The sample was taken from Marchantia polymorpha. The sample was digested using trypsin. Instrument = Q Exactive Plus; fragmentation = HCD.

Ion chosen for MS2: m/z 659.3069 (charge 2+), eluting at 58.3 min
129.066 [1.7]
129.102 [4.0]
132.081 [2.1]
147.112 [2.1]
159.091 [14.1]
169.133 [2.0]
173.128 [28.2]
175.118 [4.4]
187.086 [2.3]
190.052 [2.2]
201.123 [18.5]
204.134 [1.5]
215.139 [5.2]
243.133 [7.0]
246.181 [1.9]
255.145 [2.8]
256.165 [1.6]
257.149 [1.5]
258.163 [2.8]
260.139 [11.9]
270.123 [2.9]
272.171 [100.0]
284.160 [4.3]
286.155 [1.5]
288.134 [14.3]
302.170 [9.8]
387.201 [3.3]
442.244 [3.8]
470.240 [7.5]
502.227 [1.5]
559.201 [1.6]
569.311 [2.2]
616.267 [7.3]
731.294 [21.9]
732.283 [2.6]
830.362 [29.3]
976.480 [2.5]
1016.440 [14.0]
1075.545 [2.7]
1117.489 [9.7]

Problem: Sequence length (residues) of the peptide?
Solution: Residue count: 11.

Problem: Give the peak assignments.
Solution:
- imm. W, 159.091
- a2, 173.128
- y1, 175.118
- b2, 201.123
- int. LT, 215.139
- y2-NH3, 255.145
- int. TW-CO, 260.139
- int. TW-H2O, 270.123
- y2, 272.171
- b3-H2O, 284.160
- int. WV, 286.155
- int. TW, 288.134
- b3, 302.170
- y3, 387.201
- b4-H2O, 470.240
- y4, 502.227
- b5-H2O, 569.311
- y5, 616.267
- y6, 731.294
- y7, 830.362
- y8, 1016.440
- y9, 1117.489

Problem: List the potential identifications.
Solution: SLTWVDNDDPR
Posterior probability: 99%

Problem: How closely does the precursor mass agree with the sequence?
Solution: Expected m/z 659.3071; deviation -0.3 ppm.

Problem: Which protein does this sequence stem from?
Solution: BTB domain-containing protein (AXG93_3005s1200, A0A176WM81), residues 213 to 223; number of other genes with the same peptide: 1.

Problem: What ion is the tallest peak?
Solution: m/z 272.171 is identified as y2, representing the last 2 residues (PR), charge 1+.

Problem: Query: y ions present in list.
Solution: y1, y2, y3, y4, y5, y6, y7, y8 and y9.